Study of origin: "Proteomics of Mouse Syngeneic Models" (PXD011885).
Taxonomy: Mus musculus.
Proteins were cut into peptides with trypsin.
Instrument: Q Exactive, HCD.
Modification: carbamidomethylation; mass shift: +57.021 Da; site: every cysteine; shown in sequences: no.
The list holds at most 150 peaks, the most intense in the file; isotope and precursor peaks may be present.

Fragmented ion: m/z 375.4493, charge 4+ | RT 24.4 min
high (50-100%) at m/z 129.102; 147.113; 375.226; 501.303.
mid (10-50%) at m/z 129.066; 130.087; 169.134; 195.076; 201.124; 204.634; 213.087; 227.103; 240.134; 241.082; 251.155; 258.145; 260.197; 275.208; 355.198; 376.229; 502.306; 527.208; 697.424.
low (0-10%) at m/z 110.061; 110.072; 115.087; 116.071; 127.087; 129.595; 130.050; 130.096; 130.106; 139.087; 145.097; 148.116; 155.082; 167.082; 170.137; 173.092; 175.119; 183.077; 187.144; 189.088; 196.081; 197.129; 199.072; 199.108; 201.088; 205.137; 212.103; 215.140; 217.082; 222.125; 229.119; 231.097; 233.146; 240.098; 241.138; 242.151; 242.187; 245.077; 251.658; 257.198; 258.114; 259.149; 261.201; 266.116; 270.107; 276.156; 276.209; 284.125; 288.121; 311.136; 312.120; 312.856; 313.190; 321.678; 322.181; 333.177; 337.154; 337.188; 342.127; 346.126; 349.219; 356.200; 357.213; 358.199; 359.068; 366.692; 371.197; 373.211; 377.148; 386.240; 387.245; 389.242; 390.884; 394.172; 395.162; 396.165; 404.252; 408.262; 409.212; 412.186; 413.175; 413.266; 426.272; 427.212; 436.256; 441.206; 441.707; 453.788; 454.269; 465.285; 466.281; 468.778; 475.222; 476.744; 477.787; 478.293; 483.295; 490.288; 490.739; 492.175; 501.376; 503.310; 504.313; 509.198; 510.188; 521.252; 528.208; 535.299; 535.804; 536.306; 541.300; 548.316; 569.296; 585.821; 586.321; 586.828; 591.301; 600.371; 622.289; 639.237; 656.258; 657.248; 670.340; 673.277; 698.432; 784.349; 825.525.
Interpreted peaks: 147.113 [y1 +K], 275.208 [y2 +K], 404.252 [y3 +E], 501.303 [y4 +P], 251.155 [y4^2], 600.371 [y5 +V], 697.424 [y6 +P], 349.219 [y6^2], 233.146 [y6^3], 825.525 [y7 +K], 413.266 [y7^2], 477.787 [y8^2 +E], 535.299 [y9^2 +D], 585.821 [y10^2 +T], 390.884 [y10^3], 129.102 [y1-H2O], 130.087 [y1-NH3], 257.198 [y2-H2O], 129.595 [y2-NH3^2], 386.240 [y3-H2O], 483.295 [y4-H2O], 242.151 [y4-H2O^2], 468.778 [y8-H2O^2], 240.098 [b2-H2O], 241.082 [b2-NH3], 311.136 [b3-H2O], 312.120 [b3-NH3], 412.186 [b4-H2O], 527.208 [b5-H2O], 656.258 [b6-H2O], 784.349 [b7-H2O], 441.206 [b8-H2O^2], 490.739 [b9-H2O^2], 270.107 [internal ATD-H2O], 288.121 [internal ATD], 337.188 [internal EKP-H2O], 346.126 [internal TDE], 355.198 [internal EKP], 454.269 [internal EKPV], 148.116 [y1 13C], 251.658 [y4^2 13C], 276.209 [y2 13C], 356.200 [internal EKP 13C], 387.245 [y3-H2O 13C], 441.707 [b8-H2O^2 13C], 478.293 [y8^2 13C], 502.306 [y4 13C], 503.310 [y4 13C2], 528.208 [b5-H2O 13C], 535.804 [y9^2 13C], 536.306 [y9^2 13C2], 586.321 [y10^2 13C], 586.828 [y10^2 13C2], 698.432 [y6 13C]
Top hit: QEATDEKPVPEKK
Assignment confidence: 0.99
PTMs: none
Precursor mass error: +0.4 ppm
Explained intensity: 47%
Bonds covered: 10 of 12
Species: Mus musculus
Precursor neutral mass: 1497.768 Da
Order not shown by the fragments: Q1-A3